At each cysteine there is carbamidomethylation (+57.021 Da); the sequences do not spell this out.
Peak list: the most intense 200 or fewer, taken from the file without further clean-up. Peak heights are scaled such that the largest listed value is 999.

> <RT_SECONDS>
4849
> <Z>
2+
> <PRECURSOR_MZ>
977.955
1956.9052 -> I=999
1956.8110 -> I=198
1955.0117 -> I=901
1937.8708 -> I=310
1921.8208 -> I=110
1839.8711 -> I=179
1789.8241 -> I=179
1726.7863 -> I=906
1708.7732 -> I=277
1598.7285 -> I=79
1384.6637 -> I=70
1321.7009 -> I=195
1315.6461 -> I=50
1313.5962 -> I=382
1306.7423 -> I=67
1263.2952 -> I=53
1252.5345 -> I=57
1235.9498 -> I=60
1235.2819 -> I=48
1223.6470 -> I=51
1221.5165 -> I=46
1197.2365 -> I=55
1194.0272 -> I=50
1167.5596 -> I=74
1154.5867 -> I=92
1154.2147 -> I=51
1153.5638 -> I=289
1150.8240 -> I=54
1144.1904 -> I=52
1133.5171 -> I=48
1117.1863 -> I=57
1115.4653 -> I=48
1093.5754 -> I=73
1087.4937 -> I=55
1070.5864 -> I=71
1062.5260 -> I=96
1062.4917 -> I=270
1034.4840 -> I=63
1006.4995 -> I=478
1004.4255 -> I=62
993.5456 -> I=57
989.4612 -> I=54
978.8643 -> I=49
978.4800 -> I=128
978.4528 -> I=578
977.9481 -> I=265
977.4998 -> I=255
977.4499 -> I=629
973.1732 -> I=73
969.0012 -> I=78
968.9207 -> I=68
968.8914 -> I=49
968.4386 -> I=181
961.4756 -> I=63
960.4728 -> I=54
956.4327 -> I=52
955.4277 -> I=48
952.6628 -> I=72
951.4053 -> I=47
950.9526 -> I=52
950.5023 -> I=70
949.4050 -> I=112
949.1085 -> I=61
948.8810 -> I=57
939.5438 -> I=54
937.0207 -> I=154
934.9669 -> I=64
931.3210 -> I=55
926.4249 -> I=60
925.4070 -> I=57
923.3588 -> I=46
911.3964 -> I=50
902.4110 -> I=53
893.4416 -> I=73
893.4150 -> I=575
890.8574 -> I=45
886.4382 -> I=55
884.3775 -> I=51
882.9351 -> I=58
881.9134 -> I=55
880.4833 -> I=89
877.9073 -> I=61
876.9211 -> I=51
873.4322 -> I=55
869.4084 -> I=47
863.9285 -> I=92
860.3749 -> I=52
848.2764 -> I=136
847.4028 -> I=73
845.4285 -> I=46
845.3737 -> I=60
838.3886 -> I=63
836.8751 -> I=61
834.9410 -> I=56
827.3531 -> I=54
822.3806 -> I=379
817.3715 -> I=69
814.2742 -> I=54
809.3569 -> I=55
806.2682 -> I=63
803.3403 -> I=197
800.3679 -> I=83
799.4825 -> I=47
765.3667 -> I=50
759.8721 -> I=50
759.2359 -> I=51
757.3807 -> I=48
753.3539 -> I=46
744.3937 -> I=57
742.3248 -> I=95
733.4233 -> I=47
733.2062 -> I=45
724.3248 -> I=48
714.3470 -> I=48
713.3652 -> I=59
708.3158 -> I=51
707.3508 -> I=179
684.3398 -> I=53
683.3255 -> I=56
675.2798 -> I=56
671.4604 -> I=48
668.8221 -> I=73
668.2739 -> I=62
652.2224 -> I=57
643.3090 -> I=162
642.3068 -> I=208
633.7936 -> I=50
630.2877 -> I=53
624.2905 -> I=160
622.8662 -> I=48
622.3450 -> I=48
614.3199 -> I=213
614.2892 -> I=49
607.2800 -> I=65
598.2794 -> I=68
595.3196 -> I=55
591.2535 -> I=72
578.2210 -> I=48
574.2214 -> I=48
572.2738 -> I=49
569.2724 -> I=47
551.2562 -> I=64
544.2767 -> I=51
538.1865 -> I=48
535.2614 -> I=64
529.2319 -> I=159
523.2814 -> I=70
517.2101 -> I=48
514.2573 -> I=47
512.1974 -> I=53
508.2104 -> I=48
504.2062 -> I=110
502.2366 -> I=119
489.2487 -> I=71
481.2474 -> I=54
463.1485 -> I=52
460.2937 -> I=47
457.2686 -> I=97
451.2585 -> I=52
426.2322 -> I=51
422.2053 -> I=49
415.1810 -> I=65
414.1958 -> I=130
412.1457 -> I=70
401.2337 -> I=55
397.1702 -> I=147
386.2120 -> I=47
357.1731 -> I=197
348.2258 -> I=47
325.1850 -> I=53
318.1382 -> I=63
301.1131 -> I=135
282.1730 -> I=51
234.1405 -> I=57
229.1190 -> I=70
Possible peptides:
1. DIQGDICFLADGSESISK	firm, 99%
Mods: only the fixed ones; Calculated monoisotopic mass: 1953.8990 Da; Cleavages seen: 11 of 17; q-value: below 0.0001; From protein: VWFA domain-containing protein (A0A8C9XHF1); Protein positions: 805-822; Measured neutral mass: 1953.895 Da
Interpreted peaks: y16 (1726.7863), precursor^2 13C (978.4528), y9 (893.4150), y10 (1006.4995), y12 (1313.5962), y8 (822.3806), y11 (1153.5638), y16-H2O (1708.7732), b9 (1062.4917), precursor^2 (977.9481), b6 (642.3068), b3 (357.1731), y7 (707.3508), y17 (1839.8711), b6 13C (643.3090), b6-H2O (624.2905), b4-NH3 (397.1702), internal-QGD (301.1131), b4 (414.1958), b8 (949.4050), y15 (1598.7285), b2 (229.1190), y2 (234.1405), b5-NH3 (512.1974), b10 (1133.5171)

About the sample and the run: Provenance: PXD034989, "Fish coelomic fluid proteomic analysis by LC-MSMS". Digestion of the proteins employed trypsin. Mass spectrometer: timsTOF Pro.